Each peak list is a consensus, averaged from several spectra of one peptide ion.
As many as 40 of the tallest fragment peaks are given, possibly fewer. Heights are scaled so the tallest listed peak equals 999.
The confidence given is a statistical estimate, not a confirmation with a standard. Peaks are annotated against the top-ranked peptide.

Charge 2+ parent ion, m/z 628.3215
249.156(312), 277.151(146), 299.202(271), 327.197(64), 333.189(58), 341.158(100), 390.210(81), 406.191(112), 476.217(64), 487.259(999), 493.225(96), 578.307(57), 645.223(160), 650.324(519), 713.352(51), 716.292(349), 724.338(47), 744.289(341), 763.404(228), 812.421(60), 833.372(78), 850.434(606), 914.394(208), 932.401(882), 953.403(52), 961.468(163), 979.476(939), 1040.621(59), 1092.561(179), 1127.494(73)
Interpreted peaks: y2 at 333.189 | y3 at 390.210 | y4 at 487.259 | y5 at 650.324 | y6 at 763.404 | y7 at 850.434 | y8 at 979.476 | y9 at 1092.561 | b2 at 277.151 | b3 at 406.191 | b4 at 493.225 | y8-H2O at 961.468 | a2 at 249.156 | internal PGW at 341.158
What it could be:
#1 YLESLYPGWK, probability 0.99
Chemical formula: C62H86N12O16 | Cleavages seen: 8 of 9 | Residues whose order the peaks leave open: W9-K10

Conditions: Sampled organism(s): Zea mays. Precursors were fragmented using CID.